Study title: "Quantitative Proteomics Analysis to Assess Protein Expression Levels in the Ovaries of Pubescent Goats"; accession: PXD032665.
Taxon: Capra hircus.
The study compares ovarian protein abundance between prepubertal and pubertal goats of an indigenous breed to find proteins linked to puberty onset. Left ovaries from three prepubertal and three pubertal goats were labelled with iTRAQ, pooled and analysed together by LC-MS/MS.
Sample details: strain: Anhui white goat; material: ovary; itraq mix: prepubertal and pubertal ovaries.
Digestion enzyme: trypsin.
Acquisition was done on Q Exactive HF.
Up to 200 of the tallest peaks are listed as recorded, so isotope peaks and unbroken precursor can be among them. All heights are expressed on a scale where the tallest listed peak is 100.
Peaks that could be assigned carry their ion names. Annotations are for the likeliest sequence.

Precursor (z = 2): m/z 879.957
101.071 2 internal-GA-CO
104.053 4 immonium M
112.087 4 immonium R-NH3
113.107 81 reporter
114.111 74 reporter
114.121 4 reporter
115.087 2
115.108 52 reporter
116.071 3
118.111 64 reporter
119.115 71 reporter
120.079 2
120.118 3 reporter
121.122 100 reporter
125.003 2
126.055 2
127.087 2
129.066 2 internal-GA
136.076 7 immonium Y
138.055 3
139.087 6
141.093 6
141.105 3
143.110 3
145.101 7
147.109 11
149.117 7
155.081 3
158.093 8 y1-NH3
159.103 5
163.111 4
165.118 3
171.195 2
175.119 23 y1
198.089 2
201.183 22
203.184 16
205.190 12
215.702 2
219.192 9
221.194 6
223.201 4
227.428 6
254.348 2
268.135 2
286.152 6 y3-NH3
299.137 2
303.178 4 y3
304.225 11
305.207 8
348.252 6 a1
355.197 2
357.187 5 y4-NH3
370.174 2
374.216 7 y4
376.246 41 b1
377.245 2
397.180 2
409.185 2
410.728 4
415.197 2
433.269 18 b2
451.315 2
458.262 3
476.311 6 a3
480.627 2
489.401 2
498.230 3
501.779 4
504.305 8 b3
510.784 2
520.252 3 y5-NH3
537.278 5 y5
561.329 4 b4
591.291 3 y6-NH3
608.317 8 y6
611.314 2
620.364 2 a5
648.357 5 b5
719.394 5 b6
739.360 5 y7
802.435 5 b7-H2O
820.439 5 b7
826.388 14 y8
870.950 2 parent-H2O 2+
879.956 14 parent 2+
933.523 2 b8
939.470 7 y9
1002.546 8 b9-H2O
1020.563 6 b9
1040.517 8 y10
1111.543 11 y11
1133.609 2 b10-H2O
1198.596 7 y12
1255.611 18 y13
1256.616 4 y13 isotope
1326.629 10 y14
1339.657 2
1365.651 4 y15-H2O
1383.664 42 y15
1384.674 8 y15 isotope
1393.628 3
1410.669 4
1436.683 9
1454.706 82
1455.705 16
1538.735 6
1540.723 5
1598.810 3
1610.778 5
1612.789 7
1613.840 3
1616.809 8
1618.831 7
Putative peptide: [iTRAQ8plex]-AGAGSATLSMAYAGAR
Confidence: confident
Modifications: an iTRAQ 8-plex tag on the N-terminus
Matched intensity: 68%
Bond coverage: 14 of 15
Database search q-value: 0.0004
From protein: Malate dehydrogenase (MDH2, A0A8C2S6Z1)